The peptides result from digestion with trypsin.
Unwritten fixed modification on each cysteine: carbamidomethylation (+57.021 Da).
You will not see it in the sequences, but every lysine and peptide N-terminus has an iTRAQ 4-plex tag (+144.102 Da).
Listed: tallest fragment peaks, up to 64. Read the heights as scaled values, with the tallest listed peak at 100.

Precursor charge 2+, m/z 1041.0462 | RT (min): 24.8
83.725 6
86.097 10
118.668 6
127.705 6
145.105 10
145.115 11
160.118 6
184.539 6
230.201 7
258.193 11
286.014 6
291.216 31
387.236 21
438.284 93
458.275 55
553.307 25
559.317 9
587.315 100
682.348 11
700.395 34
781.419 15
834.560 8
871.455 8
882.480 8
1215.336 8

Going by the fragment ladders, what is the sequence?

At charge 2+, a precursor m/z of 1041.0462 gives a neutral mass of 2080.078 Da.

Reading the y ions from the C-terminus, with water plus a proton (19.018) as the start:
y1 291.216: +272.198 = K(+144.10)
y2 438.284: +147.068 = F
y3 553.307: +115.023 = D
y4 682.348: +129.041 = E
y5 781.419: +99.071 = V
The gap from the last y ion to the whole peptide (MH+) is 1299.67, which corresponds to an open gap

b ladder, starting at 1.007 for a proton, read from the N-terminus:
b1 258.193: +257.186 = L/I with the terminal +144.10
b2 387.236: +129.043 = E
b3 458.275: +71.039 = A
b4 587.315: +129.040 = E
b5 700.395: +113.080 = L/I
b7 871.455: +171.060 = a gap (could be G + N, in either order)

Across the two ladders, b 871.455 to the complement of y 781.419: 429.22 = an open gap

The steps fix LEAEL[gap 171.060][gap 429.22]VEDFK, where a mass stands for residues that they leave open. Leu and Ile weigh the same, so both are written L.

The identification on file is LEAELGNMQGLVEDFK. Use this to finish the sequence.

171.060 Da is GN, whose residues add up to 171.064.
429.22 Da is MQGL, whose residues add up to 429.205.
Its calculated mass is 2080.075 Da, and the precursor gives 2080.078.

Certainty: very high, 99%
What each peak is:
86.10 immonium L/I
230.20 a1
258.19 b1
291.22 y1
387.24 b2
438.28 y2
458.28 b3
553.31 y3
559.32 a4
587.32 b4
682.35 y4
700.40 b5
781.42 y5
871.46 b7